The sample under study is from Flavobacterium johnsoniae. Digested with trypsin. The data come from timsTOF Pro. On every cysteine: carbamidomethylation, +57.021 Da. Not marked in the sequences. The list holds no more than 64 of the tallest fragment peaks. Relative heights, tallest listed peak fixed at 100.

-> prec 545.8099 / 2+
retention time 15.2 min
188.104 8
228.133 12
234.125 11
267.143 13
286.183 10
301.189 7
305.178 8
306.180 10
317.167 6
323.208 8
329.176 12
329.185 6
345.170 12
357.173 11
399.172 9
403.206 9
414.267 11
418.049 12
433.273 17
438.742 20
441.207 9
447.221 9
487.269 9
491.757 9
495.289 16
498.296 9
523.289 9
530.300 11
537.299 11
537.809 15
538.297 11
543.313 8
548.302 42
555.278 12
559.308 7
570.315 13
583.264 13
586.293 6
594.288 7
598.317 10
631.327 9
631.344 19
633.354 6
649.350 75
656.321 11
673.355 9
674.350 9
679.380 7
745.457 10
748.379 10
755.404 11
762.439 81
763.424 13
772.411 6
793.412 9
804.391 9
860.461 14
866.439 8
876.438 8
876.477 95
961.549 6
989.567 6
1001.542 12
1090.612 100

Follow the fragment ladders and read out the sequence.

At charge 2+, a precursor m/z of 545.8099 gives a neutral mass of 1089.605 Da.

y series (read from the C-terminus; start 19.018, water plus a proton):
y? 305.178: +286.160 = residues not identified by this step
y? 433.273: +128.095 = K
y? 548.302: +115.029 = D
y? 649.350: +101.048 = T
y? 762.439: +113.089 = L/I
y? 876.477: +114.038 = N
y? 989.567: +113.090 = L/I
Last y -> MH+ (whole peptide): 101.05 = T

b ladder, starting at 1.007 for a proton, read from the N-terminus:
b? 329.185: +328.178 = residues not identified by this step
b? 543.313: +214.128 = a gap that fits L/I + T (order open)

Sequence with mass gaps: TLNLTDK<gap 286.160>. Read L as L or I.

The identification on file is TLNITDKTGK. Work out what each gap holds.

286.160: TGK, 286.164 by calculation
The peptide's calculated mass is 1089.603 Da.

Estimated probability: 0.99
Fragment assignments:
228.133 internal LN
301.189 a3
305.178 y3
329.185 b3
433.273 y4
438.742 y8(2+)
495.289 y9(2+)
530.300 y5-18
537.299 precursor-17(2+)
543.313 b5
548.302 y5
631.344 y6-18
649.350 y6
762.439 y7
876.477 y8
989.567 y9
1090.612 precursor